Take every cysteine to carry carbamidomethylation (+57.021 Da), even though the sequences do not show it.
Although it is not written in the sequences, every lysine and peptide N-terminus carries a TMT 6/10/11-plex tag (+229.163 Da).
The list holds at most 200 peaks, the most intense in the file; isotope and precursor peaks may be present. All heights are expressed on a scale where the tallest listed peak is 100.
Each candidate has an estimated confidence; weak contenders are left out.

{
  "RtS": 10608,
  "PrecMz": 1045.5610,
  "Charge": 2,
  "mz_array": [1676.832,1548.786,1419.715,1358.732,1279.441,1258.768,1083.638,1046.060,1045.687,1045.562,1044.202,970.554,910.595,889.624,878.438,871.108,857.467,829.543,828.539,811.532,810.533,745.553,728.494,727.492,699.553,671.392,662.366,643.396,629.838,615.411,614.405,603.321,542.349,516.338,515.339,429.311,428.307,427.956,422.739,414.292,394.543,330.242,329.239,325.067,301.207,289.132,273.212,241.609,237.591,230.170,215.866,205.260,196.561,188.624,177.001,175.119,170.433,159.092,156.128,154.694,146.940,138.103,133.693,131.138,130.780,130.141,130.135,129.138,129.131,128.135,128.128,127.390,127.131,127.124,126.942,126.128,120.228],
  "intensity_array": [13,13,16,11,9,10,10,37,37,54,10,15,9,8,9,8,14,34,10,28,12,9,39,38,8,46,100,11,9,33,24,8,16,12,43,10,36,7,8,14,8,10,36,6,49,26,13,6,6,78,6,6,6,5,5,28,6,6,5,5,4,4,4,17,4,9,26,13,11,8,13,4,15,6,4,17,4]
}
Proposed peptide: ALQEWILETDGVSLMR (very strong, 99%)
Chemical formula: C90[13C]4H153N22[15N]O28S
Theoretical neutral mass: 2089.1081 Da
Precursor mass error: -0.3 ppm
Matched intensity: 51%
Protein match: DNA-directed RNA polymerase II subunit RPB1 (POLR2A, P24928)
Species: Homo sapiens
Observed mass: 2089.107 Da
Residues whose order the peaks leave open: T9-D10, G11-M15
Annotated peaks: tag reporter (126.128), tag reporter (127.124), tag reporter (127.131), tag reporter (128.128), tag reporter (128.135), tag reporter (129.131), tag reporter (129.138), tag reporter (130.135), tag reporter (130.141), tag reporter (131.138), immonium W (159.092), y1 (175.119), whole tag (230.170), a1 (273.212), y2-NH3 (289.132), b1 (301.207), b2 (414.292), b3 (542.349), a4 (643.396), y6 (662.366), b4 (671.392), b5 (857.467), y8 (878.438), b6 (970.554), precursor(2+) (1045.562), precursor(2+) 13C (1046.060), b7 (1083.638), y14 (1676.832)

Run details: Source organism: Homo sapiens. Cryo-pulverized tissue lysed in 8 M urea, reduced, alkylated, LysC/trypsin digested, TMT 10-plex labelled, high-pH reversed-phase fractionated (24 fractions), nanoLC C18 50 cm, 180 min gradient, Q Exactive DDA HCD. Sample conditions: material: lung tissue; clinical group: never-smoker lung adenocarcinoma without EGFR or ALK alteration; extract: tryptic peptides, high-pH reversed-phase fraction, global proteome; fraction: 22. Proteolysis: trypsin. Fragmentation by HCD; spectra measured on Q Exactive.